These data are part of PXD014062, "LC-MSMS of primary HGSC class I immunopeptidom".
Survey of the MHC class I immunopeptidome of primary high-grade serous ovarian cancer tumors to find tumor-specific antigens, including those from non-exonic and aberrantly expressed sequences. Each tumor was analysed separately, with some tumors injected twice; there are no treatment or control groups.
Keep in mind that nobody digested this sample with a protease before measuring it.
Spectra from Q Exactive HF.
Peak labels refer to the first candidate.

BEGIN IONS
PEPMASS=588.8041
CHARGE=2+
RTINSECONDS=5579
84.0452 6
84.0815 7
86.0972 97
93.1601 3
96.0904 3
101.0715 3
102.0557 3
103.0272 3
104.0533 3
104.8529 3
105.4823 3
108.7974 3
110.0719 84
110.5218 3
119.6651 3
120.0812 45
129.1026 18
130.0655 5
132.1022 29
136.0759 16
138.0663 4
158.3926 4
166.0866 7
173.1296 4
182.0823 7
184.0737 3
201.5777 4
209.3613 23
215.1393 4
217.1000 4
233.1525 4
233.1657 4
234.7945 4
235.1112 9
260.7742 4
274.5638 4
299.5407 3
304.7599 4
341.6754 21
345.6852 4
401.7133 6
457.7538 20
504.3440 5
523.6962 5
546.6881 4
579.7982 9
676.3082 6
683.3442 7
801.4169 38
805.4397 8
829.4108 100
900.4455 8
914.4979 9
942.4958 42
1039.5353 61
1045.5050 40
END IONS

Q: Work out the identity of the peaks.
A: y(1)+ +L 132.1022 | y(2)+ +C 235.1112 | y(8)+ 1039.5353 | b(5)++ 341.6754 | b(6)+ +F 829.4108 | b(7)+ +L 942.4958 | b(8)+ +C 1045.5050 | y(2)-H2O+ 217.1000 | a(6)+ 801.4169 | a(7)+ 914.4979 | parent-H2O++ 579.7982 | int. PRYQFL 805.4397 | immonium Q-NH3 84.0452 | immonium L/I 86.0972 | immonium Q 101.0715 | immonium H 110.0719 | immonium F 120.0812 | immonium Y 136.0759

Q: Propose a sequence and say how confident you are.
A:
- HPRYQFLCL - probable

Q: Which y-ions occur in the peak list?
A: y1, y2 and y8.

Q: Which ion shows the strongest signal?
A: m/z 829.4108 represents b(6)+, namely the first 6 residues (HPRYQF), charge 1+.